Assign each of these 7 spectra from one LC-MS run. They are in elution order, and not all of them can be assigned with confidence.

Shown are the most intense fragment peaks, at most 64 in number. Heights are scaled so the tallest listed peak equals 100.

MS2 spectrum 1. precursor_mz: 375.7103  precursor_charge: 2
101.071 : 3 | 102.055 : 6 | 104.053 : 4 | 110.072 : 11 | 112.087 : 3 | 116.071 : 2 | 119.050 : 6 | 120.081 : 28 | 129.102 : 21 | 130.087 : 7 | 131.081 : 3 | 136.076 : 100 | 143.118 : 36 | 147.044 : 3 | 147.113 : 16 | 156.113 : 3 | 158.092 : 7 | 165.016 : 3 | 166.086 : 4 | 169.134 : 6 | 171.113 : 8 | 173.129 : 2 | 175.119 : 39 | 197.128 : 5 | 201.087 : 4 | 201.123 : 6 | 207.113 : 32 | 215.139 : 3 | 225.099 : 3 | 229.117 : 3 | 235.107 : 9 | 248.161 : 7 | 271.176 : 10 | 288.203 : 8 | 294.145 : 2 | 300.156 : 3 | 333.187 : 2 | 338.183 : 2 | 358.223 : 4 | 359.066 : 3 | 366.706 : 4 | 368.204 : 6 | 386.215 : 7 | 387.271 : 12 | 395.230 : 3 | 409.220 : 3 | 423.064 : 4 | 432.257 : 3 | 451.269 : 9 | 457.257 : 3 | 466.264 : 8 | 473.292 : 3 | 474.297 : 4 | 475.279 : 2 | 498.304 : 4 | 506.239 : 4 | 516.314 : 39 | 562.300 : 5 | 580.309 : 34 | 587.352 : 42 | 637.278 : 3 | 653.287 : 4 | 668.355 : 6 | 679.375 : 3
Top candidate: unknown

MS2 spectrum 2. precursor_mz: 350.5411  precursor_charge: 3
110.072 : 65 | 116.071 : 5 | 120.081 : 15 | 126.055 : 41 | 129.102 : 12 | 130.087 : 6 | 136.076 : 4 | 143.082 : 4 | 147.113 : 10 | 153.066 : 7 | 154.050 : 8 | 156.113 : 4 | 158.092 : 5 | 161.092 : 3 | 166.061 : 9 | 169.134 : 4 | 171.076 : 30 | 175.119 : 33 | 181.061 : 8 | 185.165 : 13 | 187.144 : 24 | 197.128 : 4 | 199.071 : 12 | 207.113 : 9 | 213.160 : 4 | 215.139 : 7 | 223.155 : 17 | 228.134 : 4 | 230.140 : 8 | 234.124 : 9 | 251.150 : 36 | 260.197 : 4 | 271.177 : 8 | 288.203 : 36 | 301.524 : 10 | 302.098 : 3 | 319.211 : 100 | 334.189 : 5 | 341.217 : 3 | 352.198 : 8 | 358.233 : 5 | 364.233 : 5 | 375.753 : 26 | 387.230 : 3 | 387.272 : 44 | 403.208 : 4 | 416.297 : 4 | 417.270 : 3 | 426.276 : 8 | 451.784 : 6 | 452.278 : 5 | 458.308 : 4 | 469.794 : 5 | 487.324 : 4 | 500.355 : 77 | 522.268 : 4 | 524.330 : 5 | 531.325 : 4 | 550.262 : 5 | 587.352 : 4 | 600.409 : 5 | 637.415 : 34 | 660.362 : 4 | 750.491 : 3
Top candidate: no reliable match

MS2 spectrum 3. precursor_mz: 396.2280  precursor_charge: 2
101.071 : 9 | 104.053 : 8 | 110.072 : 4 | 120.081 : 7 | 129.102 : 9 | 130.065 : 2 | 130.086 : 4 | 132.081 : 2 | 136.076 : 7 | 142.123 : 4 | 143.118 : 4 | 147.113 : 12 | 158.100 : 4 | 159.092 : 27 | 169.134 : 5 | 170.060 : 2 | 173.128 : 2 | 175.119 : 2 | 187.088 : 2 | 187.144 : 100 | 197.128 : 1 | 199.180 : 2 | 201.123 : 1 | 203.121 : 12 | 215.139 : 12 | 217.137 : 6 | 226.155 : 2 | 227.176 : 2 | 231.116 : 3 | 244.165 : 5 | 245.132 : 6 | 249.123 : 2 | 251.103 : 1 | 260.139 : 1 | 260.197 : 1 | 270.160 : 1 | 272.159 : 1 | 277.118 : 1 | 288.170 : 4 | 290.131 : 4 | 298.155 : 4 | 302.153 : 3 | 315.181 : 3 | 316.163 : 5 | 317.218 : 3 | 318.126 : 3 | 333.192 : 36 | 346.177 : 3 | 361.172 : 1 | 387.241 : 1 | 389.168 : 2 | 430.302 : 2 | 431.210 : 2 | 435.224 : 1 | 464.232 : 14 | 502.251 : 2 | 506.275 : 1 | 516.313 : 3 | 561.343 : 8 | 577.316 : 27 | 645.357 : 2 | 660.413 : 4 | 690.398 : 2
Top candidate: MVMLGLK 90%
Calculated mass: 790.4445 Da
Bonds covered: 6 of 6
Residues the ladder does not order: none
What each peak is: 104.053 is immonium M | 129.102 is y1-H2O | 130.086 is y1-NH3 | 147.113 is y1 | 203.121 is a2 | 231.116 is b2 | 260.197 is y2 | 317.218 is y3 | 430.302 is y4 | 561.343 is y5 | 660.413 is y6

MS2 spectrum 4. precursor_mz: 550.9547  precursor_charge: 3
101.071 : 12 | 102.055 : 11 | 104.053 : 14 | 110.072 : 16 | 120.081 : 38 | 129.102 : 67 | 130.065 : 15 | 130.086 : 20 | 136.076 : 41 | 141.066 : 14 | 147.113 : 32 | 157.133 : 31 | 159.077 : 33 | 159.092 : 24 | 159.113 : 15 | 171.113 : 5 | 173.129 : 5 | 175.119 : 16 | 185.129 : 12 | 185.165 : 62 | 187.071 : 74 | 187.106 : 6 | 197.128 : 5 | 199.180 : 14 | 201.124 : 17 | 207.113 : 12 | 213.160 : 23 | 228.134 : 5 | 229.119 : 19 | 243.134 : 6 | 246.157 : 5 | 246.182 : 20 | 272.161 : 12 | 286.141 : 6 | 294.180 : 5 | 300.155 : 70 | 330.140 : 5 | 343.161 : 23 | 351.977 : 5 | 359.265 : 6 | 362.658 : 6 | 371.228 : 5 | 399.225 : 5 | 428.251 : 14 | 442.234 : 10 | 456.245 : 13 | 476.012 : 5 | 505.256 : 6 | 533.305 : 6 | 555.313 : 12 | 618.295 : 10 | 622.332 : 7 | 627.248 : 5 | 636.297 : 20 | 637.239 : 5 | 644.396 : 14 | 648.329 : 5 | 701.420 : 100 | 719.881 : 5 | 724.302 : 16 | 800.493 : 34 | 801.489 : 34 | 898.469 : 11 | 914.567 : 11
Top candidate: no reliable match
A peptide near this m/z would explain some peaks: GELVGGLDIVK/2 at m/z 550.32, with 147.113 is y1 | 187.071 is b2 | 246.182 is y2 | 300.155 is b3 | 359.265 is y3 | 399.225 is b4 | 456.245 is b5 | 644.396 is y6 | 701.420 is y7 | 800.493 is y8

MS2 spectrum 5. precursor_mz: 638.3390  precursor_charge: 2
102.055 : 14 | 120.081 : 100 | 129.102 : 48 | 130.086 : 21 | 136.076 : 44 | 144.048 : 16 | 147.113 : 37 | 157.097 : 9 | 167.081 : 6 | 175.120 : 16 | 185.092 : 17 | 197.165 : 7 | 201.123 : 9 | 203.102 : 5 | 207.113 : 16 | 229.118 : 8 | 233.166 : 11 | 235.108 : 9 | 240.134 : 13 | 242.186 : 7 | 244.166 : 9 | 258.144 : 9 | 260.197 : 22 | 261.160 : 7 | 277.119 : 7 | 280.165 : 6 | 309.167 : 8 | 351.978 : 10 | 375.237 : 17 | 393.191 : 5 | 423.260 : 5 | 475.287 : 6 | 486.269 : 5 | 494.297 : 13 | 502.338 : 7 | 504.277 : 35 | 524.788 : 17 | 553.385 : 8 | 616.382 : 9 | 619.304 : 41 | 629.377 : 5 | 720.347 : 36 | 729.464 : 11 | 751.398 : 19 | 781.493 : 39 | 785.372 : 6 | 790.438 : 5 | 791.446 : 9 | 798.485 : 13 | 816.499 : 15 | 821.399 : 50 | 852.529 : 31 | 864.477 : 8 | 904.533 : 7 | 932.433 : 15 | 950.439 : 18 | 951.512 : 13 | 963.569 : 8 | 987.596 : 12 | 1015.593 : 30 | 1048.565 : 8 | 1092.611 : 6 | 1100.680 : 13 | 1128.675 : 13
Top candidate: unidentified

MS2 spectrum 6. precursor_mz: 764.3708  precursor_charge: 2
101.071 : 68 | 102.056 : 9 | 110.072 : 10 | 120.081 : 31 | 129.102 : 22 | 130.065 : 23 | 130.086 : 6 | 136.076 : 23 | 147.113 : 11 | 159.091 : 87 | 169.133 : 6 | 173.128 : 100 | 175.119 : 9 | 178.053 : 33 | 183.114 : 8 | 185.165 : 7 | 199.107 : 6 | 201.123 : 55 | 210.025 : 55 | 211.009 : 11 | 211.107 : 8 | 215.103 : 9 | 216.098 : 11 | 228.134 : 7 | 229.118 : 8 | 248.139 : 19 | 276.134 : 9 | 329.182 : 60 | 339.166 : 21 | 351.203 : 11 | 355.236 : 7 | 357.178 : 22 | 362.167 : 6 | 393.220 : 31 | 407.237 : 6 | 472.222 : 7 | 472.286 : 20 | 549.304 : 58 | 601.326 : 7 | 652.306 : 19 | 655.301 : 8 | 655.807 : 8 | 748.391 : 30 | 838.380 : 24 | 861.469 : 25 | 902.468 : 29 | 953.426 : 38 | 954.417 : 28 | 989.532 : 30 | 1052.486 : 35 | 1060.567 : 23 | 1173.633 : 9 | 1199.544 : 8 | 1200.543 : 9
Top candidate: unidentified

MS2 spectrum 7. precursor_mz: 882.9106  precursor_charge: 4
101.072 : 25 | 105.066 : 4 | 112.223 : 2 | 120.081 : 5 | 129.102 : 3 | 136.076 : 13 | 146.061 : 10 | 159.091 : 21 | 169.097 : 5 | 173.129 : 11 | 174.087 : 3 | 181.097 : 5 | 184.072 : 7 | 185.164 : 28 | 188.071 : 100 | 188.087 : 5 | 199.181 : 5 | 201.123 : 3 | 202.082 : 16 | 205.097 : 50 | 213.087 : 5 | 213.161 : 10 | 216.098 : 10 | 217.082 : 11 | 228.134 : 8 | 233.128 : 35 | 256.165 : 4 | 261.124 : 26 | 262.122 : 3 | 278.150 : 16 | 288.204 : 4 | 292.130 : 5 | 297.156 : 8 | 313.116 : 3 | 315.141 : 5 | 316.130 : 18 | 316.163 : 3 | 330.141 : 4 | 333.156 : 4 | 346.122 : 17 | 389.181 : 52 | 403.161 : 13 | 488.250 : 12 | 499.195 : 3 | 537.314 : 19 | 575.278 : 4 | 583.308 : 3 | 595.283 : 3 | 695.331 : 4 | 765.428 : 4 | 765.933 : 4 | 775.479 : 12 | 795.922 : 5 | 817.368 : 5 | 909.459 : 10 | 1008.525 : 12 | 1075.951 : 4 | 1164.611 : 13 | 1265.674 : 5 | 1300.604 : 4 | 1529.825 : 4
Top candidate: unknown

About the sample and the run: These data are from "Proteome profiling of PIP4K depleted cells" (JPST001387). The specimen is from Homo sapiens. Conditions of this sample: strain: U2OS; material: cells. Protein digestion was performed with trypsin. The experiment used Q Exactive as its mass spectrometer.